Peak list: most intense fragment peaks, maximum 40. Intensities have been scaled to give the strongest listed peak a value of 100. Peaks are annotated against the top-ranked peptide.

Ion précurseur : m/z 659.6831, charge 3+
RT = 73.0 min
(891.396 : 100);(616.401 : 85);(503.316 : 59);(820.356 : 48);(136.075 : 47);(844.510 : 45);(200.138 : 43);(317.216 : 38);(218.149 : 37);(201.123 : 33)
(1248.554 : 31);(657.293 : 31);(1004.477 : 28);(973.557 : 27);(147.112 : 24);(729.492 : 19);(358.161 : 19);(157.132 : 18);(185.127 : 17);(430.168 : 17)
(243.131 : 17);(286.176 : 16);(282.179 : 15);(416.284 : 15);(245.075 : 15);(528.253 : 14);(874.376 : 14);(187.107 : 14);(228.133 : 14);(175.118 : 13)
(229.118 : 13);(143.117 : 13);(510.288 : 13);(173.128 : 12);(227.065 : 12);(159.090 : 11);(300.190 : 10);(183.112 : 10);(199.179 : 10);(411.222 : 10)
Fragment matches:
- 147.112: y1 +K
- 218.149: y2 +A
- 317.216: y3 +V
- 416.284: y4 +V
- 503.316: y5 +S
- 616.401: y6 +L
- 729.492: y7 +I
- 844.510: y8 +D
- 973.557: y9 +E
- 228.133: b2 +NL
- 528.253: b4 +YH
- 657.293: b5 +E
- 820.356: b6 +Y
- 891.396: b7 +A
- 1004.477: b8 +L
- 1248.554: b10 +ED
- 201.123: y2-NH3
- 300.190: y3-NH3
- 874.376: b7-NH3
- 200.138: a2
- 157.132: int(AL-CO)
- 185.127: int(AL)
- 187.107: int(SV)
- 227.065: int(ED-H2O)
- 229.118: int(DI)
- 243.131: int(LE)
- 245.075: int(ED)
- 286.176: int(SVV)
- 358.161: int(LED)
- 430.168: int(YHE)
- 136.075: imm. Y
Interpretation: NLYHEYALEDILSVVAK, high
Formula: C91H141N21O28; Theoretical neutral mass: 1976.0255 Da; Mass error: +1.0 ppm; Matched intensity: 90%; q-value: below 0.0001; Protein match: Citrate synthase (PHATRDRAFT_30145, B7G9P5); Taxon: Phaeodactylum tricornutum; Observed mass: 1976.027 Da

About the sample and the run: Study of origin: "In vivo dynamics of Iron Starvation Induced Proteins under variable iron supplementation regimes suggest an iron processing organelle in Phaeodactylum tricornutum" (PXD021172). The sample derives from Phaeodactylum tricornutum. Sample details: material: cells. Protein digestion was performed with trypsin. The mass spectrometer was Q Exactive Plus.